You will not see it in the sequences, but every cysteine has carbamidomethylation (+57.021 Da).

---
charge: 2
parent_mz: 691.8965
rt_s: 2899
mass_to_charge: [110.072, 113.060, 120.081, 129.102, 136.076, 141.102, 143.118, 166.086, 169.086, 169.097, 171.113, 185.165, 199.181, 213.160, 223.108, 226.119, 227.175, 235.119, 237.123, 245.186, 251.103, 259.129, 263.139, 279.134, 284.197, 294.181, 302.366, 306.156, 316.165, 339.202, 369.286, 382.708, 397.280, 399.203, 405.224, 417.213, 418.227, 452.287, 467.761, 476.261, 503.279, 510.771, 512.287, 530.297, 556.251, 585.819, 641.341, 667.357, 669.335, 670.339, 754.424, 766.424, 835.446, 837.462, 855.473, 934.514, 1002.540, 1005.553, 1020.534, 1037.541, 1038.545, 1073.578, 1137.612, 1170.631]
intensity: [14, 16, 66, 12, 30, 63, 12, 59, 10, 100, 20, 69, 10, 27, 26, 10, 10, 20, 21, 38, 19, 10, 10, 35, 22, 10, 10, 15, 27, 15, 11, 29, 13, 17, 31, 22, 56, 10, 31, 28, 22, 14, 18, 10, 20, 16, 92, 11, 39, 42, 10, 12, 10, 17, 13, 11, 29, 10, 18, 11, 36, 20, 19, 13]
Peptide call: LVPAFTIPHAVAF
Certainty: secure
Alternatives: n/a
Mods: none; Formula: C69H103N15O15; Calculated monoisotopic mass: 1381.7758 Da; Explained intensity: 38%; Observed mass: 1381.778 Da; Specificity: one end was not made by the enzyme; Residues whose order the peaks leave open: L1-V2, P8-V11
Matched peaks: 110.072 = imm H; 120.081 = imm F; 166.086 = y1; 185.165 = a2; 213.160 = b2; 237.123 = y2; 306.156 = int. PHA; 316.165 = int. PAF; 405.224 = int. PHAV; 417.213 = int. PAFT; 476.261 = int. PHAVA; 530.297 = int. PAFTI; 585.819 = y11++; 641.341 = y6; 754.424 = y7; 837.462 = y8-H2O; 855.473 = y8; 1002.540 = y9; 1073.578 = y10; 1170.631 = y11

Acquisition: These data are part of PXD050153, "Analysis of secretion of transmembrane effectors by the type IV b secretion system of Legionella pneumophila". Derived from Legionella pneumophila. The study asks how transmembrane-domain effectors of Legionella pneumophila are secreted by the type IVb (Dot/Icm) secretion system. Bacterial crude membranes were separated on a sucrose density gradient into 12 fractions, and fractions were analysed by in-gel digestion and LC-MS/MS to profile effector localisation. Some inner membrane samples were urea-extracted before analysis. Cleaved with trypsin. Fragmentation was carried out by HCD, with Q Exactive as the instrument.